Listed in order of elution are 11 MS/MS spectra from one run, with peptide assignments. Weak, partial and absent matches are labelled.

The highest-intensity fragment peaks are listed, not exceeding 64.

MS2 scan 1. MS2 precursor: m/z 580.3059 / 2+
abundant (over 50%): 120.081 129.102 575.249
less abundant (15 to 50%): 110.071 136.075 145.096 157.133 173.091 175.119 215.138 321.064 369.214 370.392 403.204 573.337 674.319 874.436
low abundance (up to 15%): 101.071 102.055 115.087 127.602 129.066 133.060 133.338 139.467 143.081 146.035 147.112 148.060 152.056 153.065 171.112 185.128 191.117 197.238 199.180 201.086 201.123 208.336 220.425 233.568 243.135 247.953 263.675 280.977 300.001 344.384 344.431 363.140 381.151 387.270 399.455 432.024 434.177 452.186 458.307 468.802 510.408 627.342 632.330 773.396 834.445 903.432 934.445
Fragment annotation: 175.119 [y1]; 403.204 [y4]; 575.249 [y6]; 674.319 [y7]; 773.396 [y8]; 874.436 [y9]; 173.091 [b2]; 369.214 [b4-H2O]; 145.096 [a2]
Suggested sequence: TALTVVGDGNGR, very strong
Bonds covered: 7 of 11
Source protein: Small ribosomal subunit protein uS5 (rpsE, P0A7W3)

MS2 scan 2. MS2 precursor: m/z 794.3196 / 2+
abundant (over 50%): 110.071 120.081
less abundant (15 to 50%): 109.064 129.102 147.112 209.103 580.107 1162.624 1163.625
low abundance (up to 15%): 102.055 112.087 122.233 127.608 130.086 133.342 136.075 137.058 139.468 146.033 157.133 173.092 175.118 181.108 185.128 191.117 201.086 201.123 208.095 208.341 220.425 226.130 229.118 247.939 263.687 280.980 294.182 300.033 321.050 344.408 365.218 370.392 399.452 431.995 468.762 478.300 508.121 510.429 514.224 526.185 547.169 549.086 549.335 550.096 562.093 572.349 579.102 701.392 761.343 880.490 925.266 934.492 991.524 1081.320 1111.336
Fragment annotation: 147.112 [y1]; 294.182 [y2]; 365.218 [y3]; 478.300 [y4]; 549.335 [y5]; 880.490 [y8]; 209.103 [b2]; 579.102 [b5]; 129.102 [y1-H2O]; 130.086 [y1-NH3]; 991.524 [y9-H2O]; 181.108 [a2]; 157.133 [int(AL-CO)]; 185.128 [int(AL)]; 102.055 [Imm-E]; 110.071 [Imm-H]; 120.081 [Imm-F]
Suggested sequence: HASDDEPFSALAFK, carrying an iron(III) ion in place of three protons (+52.911 Da) at an undetermined site, strong
Source protein: Elongation factor G (fusA, P0A6N0)

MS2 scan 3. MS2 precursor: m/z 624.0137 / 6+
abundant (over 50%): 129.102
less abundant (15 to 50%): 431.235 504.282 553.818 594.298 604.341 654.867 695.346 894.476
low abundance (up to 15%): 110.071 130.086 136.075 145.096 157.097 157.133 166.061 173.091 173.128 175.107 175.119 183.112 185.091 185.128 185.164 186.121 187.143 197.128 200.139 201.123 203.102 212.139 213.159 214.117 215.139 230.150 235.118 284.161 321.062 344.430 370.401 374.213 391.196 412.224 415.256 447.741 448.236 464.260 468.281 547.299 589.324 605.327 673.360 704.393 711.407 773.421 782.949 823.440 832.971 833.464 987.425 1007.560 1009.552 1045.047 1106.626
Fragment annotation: 175.119 [y1]; 374.213 [y4]; 431.235 [y5]; 594.298 [y6]; 695.346 [y7]; 823.440 [y8]; 412.224 [y8²⁺]; 894.476 [y9]; 447.741 [y9²⁺]; 1007.560 [y10]; 504.282 [y10²⁺]; 1106.626 [y11]; 553.818 [y11²⁺]; 604.341 [y12²⁺]; 654.867 [y13²⁺]; 711.407 [y14²⁺]; 832.971 [y17²⁺]; 230.150 [b2]; 464.260 [b4]; 833.464 [b8]; 773.421 [b23³⁺]; 212.139 [b2-H2O]; 129.102 [int(VG-CO)]; 145.096 [int(TA-CO)]; 157.097 [int(VG)]; 157.133 [int(AI-CO)]; 173.091 [int(TA)]; 173.128 [int(TV-CO)]; 175.107 [int(TT-CO)]; 183.112 [int(TV-H2O)]; 185.091 [int(TT-H2O)]; 185.128 [int(AI)]; 185.164 [int(VL-CO)]; 187.143 [int(TI-CO)]; 197.128 [int(TI-H2O)]; 200.139 [int(AK)]; 201.123 [int(TV)]; 203.102 [int(TT)]; 213.159 [int(VL)]; 214.117 [int(VN)]; 215.139 [int(TI)]; 235.118 [int(PH)]; 415.256 [int(ITTV)]; 547.299 [int(PHVNV)]; 110.071 [Imm-H]; 136.075 [Imm-Y]
Suggested sequence: TKPHVNVGTIGHVD[Dehydrated]HGKTTLTAAITTVLAKTYGGAAR, very weak; else TKPHVNVGT[Dehydrated]IGHVDHGKTTLTAAITTVLAKTYGGAAR, very weak; else TKPHVNVGTIGHVDHGKT[Dehydrated]TLTAAITTVLAKTYGGAAR, very weak; else TKPHVNVGTIGHVDHGKTT[Dehydrated]LTAAITTVLAKTYGGAAR, very weak
Too few site-determining ions to place the modification firmly.

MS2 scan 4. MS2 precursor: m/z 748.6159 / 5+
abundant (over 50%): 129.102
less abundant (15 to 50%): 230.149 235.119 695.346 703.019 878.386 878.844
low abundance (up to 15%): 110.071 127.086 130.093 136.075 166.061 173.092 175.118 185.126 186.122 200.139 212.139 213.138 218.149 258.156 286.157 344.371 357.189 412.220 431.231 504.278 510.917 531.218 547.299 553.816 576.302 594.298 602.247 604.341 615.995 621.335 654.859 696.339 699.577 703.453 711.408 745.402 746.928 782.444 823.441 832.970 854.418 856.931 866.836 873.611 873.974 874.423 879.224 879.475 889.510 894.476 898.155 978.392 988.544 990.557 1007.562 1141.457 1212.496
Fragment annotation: 175.118 [y1]; 431.231 [y5]; 594.298 [y6]; 695.346 [y7]; 823.441 [y8]; 412.220 [y8²⁺]; 894.476 [y9]; 1007.562 [y10]; 504.278 [y10²⁺]; 553.816 [y11²⁺]; 604.341 [y12²⁺]; 654.859 [y13²⁺]; 711.408 [y14²⁺]; 746.928 [y15²⁺]; 782.444 [y16²⁺]; 832.970 [y17²⁺]; 889.510 [y18²⁺]; 990.557 [y20²⁺]; 898.155 [y27³⁺]; 988.544 [y30³⁺]; 230.149 [b2]; 621.335 [b12²⁺]; 357.189 [y4-NH3]; 212.139 [b2-H2O]; 547.299 [int(PHVNV)]; 110.071 [Imm-H]; 136.075 [Imm-Y]
Suggested sequence: TKPHVNVGTIGHVD[Dehydrated]HGKTTLTAAITTVLAKTYGGAAR, weak; else TKPHVNVGT[Dehydrated]IGHVDHGKTTLTAAITTVLAKTYGGAAR, very weak
Too few site-determining ions to place the modification firmly.

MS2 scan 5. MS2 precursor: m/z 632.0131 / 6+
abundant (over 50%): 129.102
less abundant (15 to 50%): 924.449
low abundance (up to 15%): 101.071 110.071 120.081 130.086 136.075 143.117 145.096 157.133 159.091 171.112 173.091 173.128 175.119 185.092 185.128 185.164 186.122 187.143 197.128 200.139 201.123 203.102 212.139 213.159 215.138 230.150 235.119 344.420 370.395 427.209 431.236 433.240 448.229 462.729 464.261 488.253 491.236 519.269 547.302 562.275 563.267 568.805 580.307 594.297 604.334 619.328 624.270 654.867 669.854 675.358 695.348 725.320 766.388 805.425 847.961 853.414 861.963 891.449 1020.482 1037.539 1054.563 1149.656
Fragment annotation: 175.119 [y1]; 431.236 [y5]; 594.297 [y6]; 695.348 [y7]; 568.805 [y11²⁺]; 619.328 [y12²⁺]; 669.854 [y13²⁺]; 847.961 [y17²⁺]; 230.150 [b2]; 464.261 [b4]; 805.425 [y8-H2O]; 212.139 [b2-H2O]; 448.229 [int(PHVN)]; 547.302 [int(PHVNV)]; 110.071 [Imm-H]; 136.075 [Imm-Y]
Suggested sequence: TKPHVNVGTIGHVDHGKTTLTAAITTELAKTYGGAAR, weak

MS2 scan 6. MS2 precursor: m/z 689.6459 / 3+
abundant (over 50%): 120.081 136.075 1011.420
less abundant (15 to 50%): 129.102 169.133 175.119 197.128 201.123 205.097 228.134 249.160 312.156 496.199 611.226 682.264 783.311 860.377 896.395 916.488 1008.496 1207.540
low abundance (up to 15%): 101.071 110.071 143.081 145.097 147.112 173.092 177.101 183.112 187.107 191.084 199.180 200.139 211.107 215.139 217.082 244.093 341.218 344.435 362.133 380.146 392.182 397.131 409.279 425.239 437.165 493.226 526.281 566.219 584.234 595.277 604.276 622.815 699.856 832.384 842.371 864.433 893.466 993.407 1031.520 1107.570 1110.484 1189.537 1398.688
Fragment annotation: 175.119 [y1]; 397.131 [y2]; 496.199 [y3]; 611.226 [y4]; 682.264 [y5]; 783.311 [y6]; 896.395 [y7]; 1011.420 [y8]; 1110.484 [y9]; 1207.540 [y10]; 604.276 [y10²⁺]; 392.182 [b3]; 493.226 [b4]; 860.377 [b7]; 993.407 [y8-H2O]; 1189.537 [y10-H2O]; 842.371 [b7-H2O]; 249.160 [a2]; 832.384 [a7]; 145.097 [int(TA-CO)]; 169.133 [int(PV-CO)]; 173.092 [int(TA)]; 177.101 [int(GF-CO)]; 197.128 [int(PV)]; 205.097 [int(GF)]; 215.139 [int(LT)]; 217.082 [int(DT)]; 312.156 [int(PVD)]; 362.133 [int(YDT-H2O)]; 380.146 [int(YDT)]; 425.239 [int(PVDL)]; 437.165 [int(DTYG)]; 120.081 [Imm-F]; 136.075 [Imm-Y]
Suggested sequence: LYDTYGFPVDLTADVC[Cysteinyl]R, strong
Bonds covered: 12 of 16
Source protein: Alanine--tRNA ligase (alaS, Q8X3W8)

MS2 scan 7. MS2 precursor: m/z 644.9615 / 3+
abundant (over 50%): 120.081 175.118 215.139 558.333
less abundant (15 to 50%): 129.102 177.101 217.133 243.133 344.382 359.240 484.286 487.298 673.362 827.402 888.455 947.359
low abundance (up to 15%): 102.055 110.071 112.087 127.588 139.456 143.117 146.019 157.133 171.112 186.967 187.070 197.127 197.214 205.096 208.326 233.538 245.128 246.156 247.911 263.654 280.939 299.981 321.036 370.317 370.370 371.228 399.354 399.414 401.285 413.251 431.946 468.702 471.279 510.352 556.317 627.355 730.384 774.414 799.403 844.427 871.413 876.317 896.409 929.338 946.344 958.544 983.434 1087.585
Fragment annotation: 175.118 [y1]; 359.240 [y3]; 487.298 [y4]; 558.333 [y5]; 673.362 [y6]; 774.414 [y7]; 888.455 [y8]; 243.133 [b2]; 946.344 [b8]; 871.413 [y8-NH3]; 215.139 [a2]; 143.117 [int(AV-CO)]; 171.112 [int(AV)]; 187.070 [int(EG)]; 102.055 [Imm-E]; 112.087 [Imm-R-NH3]; 120.081 [Imm-F]
Suggested sequence: IEGVEFFAVNTDAQALR and an iron(III) ion in place of three protons (+52.911 Da), position not fixed by the fragments, strong
Source protein: Cell division protein FtsZ (ftsZ, P0A9A8)

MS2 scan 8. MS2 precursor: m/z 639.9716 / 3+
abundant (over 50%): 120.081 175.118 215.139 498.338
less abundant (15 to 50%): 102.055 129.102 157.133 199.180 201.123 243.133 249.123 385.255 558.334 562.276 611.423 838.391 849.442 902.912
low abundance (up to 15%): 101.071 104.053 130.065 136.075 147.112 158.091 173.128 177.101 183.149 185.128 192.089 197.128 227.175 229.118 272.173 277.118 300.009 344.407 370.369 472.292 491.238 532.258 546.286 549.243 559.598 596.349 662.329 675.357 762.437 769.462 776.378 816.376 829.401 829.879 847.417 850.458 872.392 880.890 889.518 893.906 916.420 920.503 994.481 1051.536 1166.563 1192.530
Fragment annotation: none made
Suggested sequence: unassigned

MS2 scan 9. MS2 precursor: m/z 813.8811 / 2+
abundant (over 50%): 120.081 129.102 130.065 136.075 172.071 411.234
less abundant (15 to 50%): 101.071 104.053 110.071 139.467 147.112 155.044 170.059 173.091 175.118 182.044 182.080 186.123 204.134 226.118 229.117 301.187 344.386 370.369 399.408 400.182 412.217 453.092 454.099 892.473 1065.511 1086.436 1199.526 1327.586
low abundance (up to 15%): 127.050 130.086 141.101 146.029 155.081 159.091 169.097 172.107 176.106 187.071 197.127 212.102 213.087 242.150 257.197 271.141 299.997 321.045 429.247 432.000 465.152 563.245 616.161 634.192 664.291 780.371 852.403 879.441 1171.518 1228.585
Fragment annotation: 147.112 [y1]; 204.134 [y2]; 301.187 [y3]; 429.247 [y4]; 172.071 [b2]; 271.141 [b3]; 453.092 [b4]; 616.161 [b5]; 129.102 [y1-H2O]; 130.086 [y1-NH3]; 186.123 [y2-H2O]; 411.234 [y4-H2O]; 412.217 [y4-NH3]; 155.044 [b2-NH3]; 101.071 [Imm-Q]; 136.075 [Imm-Y]; 159.091 [Imm-W]
Suggested sequence: GNVEYWVALIQPGK + an iron(III) ion in place of three protons (+52.911 Da) (site open), strong
Source protein: Large ribosomal subunit protein uL16 (rplP, P0ADY9)

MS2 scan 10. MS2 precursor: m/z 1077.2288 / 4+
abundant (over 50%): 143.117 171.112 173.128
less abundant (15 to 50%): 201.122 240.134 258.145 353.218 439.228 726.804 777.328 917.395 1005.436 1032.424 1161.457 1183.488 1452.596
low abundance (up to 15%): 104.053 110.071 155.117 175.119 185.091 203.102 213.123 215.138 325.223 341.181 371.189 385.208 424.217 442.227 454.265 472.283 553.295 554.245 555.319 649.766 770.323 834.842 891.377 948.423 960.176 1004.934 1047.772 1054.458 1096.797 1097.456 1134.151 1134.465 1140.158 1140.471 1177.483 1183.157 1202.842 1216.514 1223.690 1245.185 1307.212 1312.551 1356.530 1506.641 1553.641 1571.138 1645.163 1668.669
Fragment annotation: 175.119 [y1]; 439.228 [y3]; 770.323 [y6]; 917.395 [y7]; 1032.424 [y8]; 1161.457 [y9]; 649.766 [y10²⁺]; 1452.596 [y12]; 726.804 [y12²⁺]; 1553.641 [y13]; 777.328 [y13²⁺]; 1668.669 [y14]; 834.842 [y14²⁺]; 891.377 [y15²⁺]; 1004.934 [y17²⁺]; 1571.138 [y24²⁺]; 1047.772 [y24³⁺]; 1096.797 [y25³⁺]; 1183.157 [y27³⁺]; 1245.185 [y29³⁺]; 1312.551 [y31³⁺]; 171.112 [b2]; 258.145 [b3]; 472.283 [b5]; 240.134 [b3-H2O]; 353.218 [b4-H2O]; 454.265 [b5-H2O]; 555.319 [b6-H2O]; 143.117 [a2]; 173.128 [int(IS-CO)]; 185.091 [int(TT-H2O)]; 201.122 [int(IS)]; 203.102 [int(TT)]; 215.138 [int(IT)]; 104.053 [Imm-M]; 110.071 [Imm-H]; 1005.436 [y17²⁺+i]; 1183.488 [y27³⁺+i]
Suggested sequence: GISITTSVMQFPYHDC[Glutathione]LVNLLDTPGHEDFSEDTYR, moderate

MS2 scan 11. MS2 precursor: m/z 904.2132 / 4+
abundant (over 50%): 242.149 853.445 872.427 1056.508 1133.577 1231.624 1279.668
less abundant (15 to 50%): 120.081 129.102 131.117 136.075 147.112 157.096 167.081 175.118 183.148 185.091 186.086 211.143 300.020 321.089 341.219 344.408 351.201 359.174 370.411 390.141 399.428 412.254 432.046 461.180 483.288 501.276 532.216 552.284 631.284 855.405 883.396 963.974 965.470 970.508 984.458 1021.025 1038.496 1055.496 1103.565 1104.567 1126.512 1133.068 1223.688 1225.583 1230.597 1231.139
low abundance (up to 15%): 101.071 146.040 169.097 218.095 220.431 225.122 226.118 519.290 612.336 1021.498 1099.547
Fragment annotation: 147.112 [y1]; 970.508 [y8]; 1099.547 [y9]; 1230.597 [y10]; 963.974 [y17²⁺]; 1104.567 [y20²⁺]; 1133.068 [y21²⁺]; 1231.139 [y23²⁺]; 1279.668 [y24²⁺]; 853.445 [y24³⁺]; 242.149 [b2]; 341.219 [b3]; 412.254 [b4]; 483.288 [b5]; 872.427 [b9]; 1056.508 [b11]; 129.102 [y1-H2O]; 225.122 [b2-NH3]; 855.405 [b9-NH3]; 1038.496 [b11-H2O]; 157.096 [int(VG)]; 167.081 [int(PS-H2O)]; 169.097 [int(PA)]; 185.091 [int(PS)]; 186.086 [int(AN)]; 226.118 [int(GPA)]; 351.201 [int(PPVG)]; 359.174 [int(NIM)]; 390.141 [int(GM[Oxidation]AN)]; 519.290 [int(PPVGPA)]; 101.071 [Imm-Q]; 120.081 [Imm-F]; 1133.577 [y21²⁺+i]
Suggested sequence: LQVAAGM[Oxidation]ANPSPPVGPALGQQGVNIMEFCK[Trimethyl]AFNAK, very weak

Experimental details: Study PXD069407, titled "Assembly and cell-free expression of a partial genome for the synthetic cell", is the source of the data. Recorded for this sample: material: cell-free expression reaction (PURE system); time: 16 h at 37 °C; extract: tryptic digest. Cleaved with trypsin. Source instrument: Q Exactive.